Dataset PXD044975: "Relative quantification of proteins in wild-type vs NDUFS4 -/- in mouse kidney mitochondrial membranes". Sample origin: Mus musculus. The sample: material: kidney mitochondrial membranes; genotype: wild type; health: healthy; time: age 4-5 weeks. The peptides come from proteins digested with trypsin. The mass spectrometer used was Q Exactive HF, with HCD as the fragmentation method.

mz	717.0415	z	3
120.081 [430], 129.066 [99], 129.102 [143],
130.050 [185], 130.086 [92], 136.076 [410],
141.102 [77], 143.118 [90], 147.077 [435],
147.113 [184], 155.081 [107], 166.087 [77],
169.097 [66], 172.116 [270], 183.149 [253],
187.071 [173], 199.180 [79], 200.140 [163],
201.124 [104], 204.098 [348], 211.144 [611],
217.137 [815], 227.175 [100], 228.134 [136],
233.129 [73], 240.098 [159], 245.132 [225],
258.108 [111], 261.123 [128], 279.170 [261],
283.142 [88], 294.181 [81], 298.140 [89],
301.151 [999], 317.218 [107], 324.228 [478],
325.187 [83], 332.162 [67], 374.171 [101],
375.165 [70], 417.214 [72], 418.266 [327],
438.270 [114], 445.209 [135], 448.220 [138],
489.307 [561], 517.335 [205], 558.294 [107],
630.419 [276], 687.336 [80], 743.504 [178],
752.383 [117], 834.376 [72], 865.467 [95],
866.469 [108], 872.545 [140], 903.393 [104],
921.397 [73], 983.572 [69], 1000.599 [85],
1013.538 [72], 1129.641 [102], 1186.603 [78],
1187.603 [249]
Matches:
1) APEFIEM[Oxidation]SVEQEILVTGIK [almost certain]
PTMs: oxidation on M7
Elemental formula: C96H157N21O32S
Calculated mass: 2148.1024 Da
Backbone bonds with an ion: 16 of 18
Neutral mass: 2148.103 Da
Cleavage: one end was not made by the enzyme
Marked peaks: 120.081 is F immonium, 129.102 is y1-H2O, 130.086 is y1-NH3, 141.102 is a2, 147.113 is y1, 169.097 is b2, 201.124 is y4-NH3(2+), 298.140 is b3, 317.218 is y3, 374.171 is internal PEF, 417.214 is a4, 418.266 is y4, 445.209 is b4, 517.335 is y5, 558.294 is b5, 630.419 is y6, 687.336 is b6, 743.504 is y7, 834.376 is b7, 872.545 is y8, 903.393 is b8-H2O, 921.397 is b8, 983.572 is y9-NH3, 1000.599 is y9, 1129.641 is y10